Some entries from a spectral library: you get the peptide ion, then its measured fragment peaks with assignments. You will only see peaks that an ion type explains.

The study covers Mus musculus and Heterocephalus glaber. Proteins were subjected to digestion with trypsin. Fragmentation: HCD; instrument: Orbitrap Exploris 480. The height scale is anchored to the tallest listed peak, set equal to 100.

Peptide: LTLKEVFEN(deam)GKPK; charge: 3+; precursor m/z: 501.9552
120.081 89 "immonium F"
129.102 100 "y1-H2O"
147.113 12 "y1"
187.144 36 "a2"
215.140 25 "b2"
226.155 14 "y2-H2O"
242.187 10 "int. LK"
244.166 52 "y2"
272.657 6 "y5(2+)"
301.151 8 "int. N(deam)GK"
328.175 15 "y6-H2O(2+)"
371.231 7 "int. LKE"
429.284 33 "y4"
430.195 10 "int. EN(deam)GK"
456.319 6 "b4"
470.298 7 "int. LKEV"
472.279 13 "int. TLKE"
504.281 7 "int. KEVF"
544.311 83 "y5"
567.351 9 "b5-H2O"
580.310 6 "y10-NH3(2+)"
585.362 21 "b5"
588.816 19 "y10(2+)"
645.361 14 "y11(2+)"
655.342 23 "y6-H2O"
673.355 48 "y6"
684.432 46 "b6"
686.878 8 "y12-H2O(2+)"
695.883 23 "y12(2+)"
820.426 33 "y7"
831.495 16 "b7"
1030.523 11 "y9-H2O"
1048.534 29 "y9"
1176.632 7 "y10"
Estimated confidence: 99%

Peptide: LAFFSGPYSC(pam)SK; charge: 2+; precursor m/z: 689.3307
120.081 100 "immonium F"
127.087 2 "int. GP-CO"
129.102 15 "y1-H2O"
130.087 4 "y1-NH3"
136.076 5 "immonium Y"
147.113 7 "y1"
155.081 3 "int. GP"
157.134 19 "a2"
185.129 36 "b2"
191.118 6 "int. AF-CO"
219.115 3 "int. AF"
234.146 6 "y2"
262.087 2 "int. SC(pam)"
267.149 29 "int. FF-CO"
295.145 11 "int. FF"
332.198 20 "b3"
378.177 4 "y6(2+)"
382.177 4 "int. FFS"
408.191 25 "y3"
495.224 26 "y4"
588.762 3 "y10-NH3(2+)"
658.293 8 "y5"
755.340 33 "y6"
812.361 52 "y7"
881.388 8 "y8-H2O"
899.395 74 "y8"
1046.463 39 "y9"
1193.532 13 "y10"
1264.570 6 "y11"
Estimated confidence: 90%

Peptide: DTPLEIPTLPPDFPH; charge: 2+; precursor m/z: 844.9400
120.081 3 "immonium F"
156.077 5 "y1"
183.150 12 "int. PL-CO"
189.088 2 "a2"
211.144 15 "int. PL"
217.134 4 "int. FP-CO"
235.119 3 "y2-H2O"
245.128 3 "int. FP"
253.130 10 "y2"
294.181 2 "int. TPL-H2O"
296.124 7 "b3-H2O"
310.140 5 "int. PPD"
312.192 5 "int. TPL"
314.135 4 "b3"
340.187 61 "int. PLE"
399.225 3 "a4"
400.198 6 "y3"
425.277 7 "int. IPTL"
427.219 9 "b4"
453.272 17 "int. PLEI"
457.209 13 "int. PPDF"
528.266 4 "a5"
538.250 11 "b5-H2O"
556.262 23 "b5"
612.273 8 "y5"
621.327 3 "int. PTLPPD"
651.336 8 "b6-H2O"
669.346 6 "b6"
709.331 100 "y6"
822.416 8 "y7"
923.466 3 "y8"
1002.504 7 "y9-H2O"
1020.516 63 "y9"
1133.603 8 "y10"
1262.648 3 "y11"
Estimated confidence: 90%

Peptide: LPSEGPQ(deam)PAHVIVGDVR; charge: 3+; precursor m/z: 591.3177
110.071 30 "immonium H"
158.093 6 "y1-NH3"
175.119 16 "y1"
183.149 13 "a2"
185.093 11 "int. PS"
211.145 9 "b2"
217.081 8 "int. SE"
274.188 100 "y2"
284.124 8 "int. EGP"
296.125 10 "int. PSE-H2O"
314.134 6 "int. PSE"
446.238 11 "y4"
447.760 15 "y8(2+)"
508.251 14 "b10(2+)"
531.803 28 "y10(2+)"
545.302 27 "y5"
553.625 15 "y16(3+)"
553.956 20 "y16(3+) M+1"
557.780 16 "b11(2+)"
644.859 11 "y12(2+)"
658.393 46 "y6"
673.367 22 "y13(2+)"
710.342 8 "b7"
737.891 10 "y14(2+)"
757.460 32 "y7"
781.409 40 "y15(2+)"
829.927 12 "y16(2+)"
878.428 14 "b9"
894.519 12 "y8"
1015.504 8 "b10"
1062.618 27 "y10"
Estimated confidence: 98%